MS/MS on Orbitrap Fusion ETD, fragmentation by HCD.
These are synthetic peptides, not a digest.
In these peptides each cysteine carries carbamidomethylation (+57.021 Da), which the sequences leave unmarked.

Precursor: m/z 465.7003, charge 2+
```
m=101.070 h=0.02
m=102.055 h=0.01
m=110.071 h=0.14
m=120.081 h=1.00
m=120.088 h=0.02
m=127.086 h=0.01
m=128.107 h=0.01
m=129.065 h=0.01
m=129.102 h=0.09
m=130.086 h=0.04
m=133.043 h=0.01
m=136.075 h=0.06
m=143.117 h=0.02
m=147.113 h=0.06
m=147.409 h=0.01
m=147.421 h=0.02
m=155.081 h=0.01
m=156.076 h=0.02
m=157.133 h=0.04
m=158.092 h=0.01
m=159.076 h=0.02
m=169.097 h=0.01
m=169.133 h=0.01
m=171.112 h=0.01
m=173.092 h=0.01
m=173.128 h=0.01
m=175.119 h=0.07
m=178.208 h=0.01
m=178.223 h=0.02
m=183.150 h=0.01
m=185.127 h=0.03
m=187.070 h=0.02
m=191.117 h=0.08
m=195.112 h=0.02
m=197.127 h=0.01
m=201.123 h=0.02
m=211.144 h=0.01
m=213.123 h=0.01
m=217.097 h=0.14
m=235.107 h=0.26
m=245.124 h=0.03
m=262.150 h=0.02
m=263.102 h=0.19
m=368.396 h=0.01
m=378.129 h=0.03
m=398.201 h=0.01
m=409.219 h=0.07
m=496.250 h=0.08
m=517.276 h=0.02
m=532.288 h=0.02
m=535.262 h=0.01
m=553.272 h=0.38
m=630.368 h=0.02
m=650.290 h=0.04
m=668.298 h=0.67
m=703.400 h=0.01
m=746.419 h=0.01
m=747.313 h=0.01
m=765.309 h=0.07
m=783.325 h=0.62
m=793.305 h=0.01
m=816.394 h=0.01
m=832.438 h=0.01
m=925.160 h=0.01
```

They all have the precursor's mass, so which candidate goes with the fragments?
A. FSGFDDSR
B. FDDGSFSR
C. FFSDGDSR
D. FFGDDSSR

Candidate B, FDDGSFSR.

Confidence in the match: very high
Fragment matches:
imm F	120.081
y1-NH3	158.092
y1	175.119
a2	235.107
y2-NH3	245.124
y2	262.150
b2	263.102
b3	378.129
y3	409.219
y4	496.250
y5-H2O	535.262
y5	553.272
y6-H2O	650.290
y6	668.298
y7-H2O	765.309
y7	783.325